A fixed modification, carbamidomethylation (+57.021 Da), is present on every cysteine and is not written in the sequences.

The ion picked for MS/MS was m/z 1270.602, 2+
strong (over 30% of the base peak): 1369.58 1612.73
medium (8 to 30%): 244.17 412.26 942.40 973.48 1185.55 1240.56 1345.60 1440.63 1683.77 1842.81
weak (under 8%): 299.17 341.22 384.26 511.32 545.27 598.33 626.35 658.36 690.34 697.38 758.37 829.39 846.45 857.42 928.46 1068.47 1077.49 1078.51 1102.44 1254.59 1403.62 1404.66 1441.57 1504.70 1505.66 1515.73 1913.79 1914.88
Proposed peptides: {"AVGALVDACAPGLCPDWELWDPK": "99%"}
Monoisotopic mass: 2539.1876 Da; Matched intensity: 59%; Backbone bonds with an ion: 13 of 22; Source protein: Filamin-A (cher, Q9VEN1); Protein positions: 170-192; Stretches of unproven order: A1-A4, P11-L13, P15-D16, W17-E18, W20-D21, P22-K23
Labelled peaks: {"1612.73": "y13", "1185.55": "y9", "1345.60": "y10", "1683.77": "y14", "244.17": "y2", "412.26": "b5", "973.48": "y7", "928.46": "b10", "658.36": "y5", "857.42": "b9", "299.17": "b4", "511.32": "b6", "626.35": "b7", "697.38": "b8", "384.26": "a5", "545.27": "y4", "341.22": "internal VGAL", "1914.88": "y16"}

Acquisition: The material is from Drosophila melanogaster. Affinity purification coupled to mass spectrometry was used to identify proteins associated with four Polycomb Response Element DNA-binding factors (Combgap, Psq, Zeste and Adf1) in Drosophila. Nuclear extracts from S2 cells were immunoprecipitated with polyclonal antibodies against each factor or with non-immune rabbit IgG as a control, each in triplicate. The proteins were cleaved with trypsin. Mass spectrometer used: Orbitrap Fusion Lumos.